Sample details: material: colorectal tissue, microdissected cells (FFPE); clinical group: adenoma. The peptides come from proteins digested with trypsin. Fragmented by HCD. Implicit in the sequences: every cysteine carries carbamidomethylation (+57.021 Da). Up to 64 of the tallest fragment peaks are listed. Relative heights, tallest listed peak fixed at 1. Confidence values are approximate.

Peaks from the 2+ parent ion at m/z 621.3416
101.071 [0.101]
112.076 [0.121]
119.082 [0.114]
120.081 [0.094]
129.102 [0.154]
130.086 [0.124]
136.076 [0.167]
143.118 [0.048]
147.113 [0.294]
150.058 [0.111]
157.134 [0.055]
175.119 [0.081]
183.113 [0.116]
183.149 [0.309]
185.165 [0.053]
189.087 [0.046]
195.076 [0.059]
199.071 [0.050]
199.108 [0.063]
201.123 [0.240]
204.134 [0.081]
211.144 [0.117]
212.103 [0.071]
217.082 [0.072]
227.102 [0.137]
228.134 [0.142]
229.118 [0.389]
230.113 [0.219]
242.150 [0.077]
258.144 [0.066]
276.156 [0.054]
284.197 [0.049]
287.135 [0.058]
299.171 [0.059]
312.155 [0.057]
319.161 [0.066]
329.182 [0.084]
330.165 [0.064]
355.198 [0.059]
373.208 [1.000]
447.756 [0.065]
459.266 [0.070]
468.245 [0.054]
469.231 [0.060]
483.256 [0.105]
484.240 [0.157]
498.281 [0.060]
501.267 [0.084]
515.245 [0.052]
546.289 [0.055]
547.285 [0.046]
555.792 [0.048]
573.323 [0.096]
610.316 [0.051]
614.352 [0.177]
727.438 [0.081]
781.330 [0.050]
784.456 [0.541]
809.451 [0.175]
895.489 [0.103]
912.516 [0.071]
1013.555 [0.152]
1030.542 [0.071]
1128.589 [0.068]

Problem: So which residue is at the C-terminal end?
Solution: Lysine [K].

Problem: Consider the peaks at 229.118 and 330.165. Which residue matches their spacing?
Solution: The gap equals 101.047 and corresponds to threonine (T), which has a residue mass of 101.048.

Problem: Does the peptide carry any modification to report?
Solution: No modification to report.

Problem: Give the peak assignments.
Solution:
ion	m/z
y1	147.113
y2	276.156
y3	373.208
y4	501.267
y5	614.352
y6	727.438
y7	784.456
y8	912.516
y9	1013.555
y10	1128.589
b2	229.118
b3	330.165
b5	515.245
y1-H2O	129.102
y1-NH3	130.086
y2-H2O	258.144
y3-H2O	355.198
y4-H2O	483.256
y4-NH3	484.240
y8-NH3	895.489
y8-H2O^2+	447.756
y9-H2O^2+	498.281
y10-H2O^2+	555.792
b3-H2O	312.155
b6-H2O	610.316
a2	201.123
internal DT-CO	189.087
internal DT-H2O	199.071
internal PE-CO	199.108
internal TQ-H2O	212.103
internal DT	217.082
internal PE	227.102
internal TQ	230.113
internal LQ	242.150
internal GLL	284.197
internal TQG	287.135
internal QGL	299.171
internal LQPE	468.245
imm Q	101.071

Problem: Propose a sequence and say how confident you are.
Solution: LDTQGLLQPEK (firm, 99%)

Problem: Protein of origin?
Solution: Cytochrome P450 3A5 (CYP3A5, P20815), residues 476 to 486.

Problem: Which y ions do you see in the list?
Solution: y1, y2, y3, y4, y5, y6, y7, y8, y9 and y10.

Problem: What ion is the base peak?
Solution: The signal at m/z 373.208 corresponds to y3, namely the last 3 residues (PEK), charge 1+.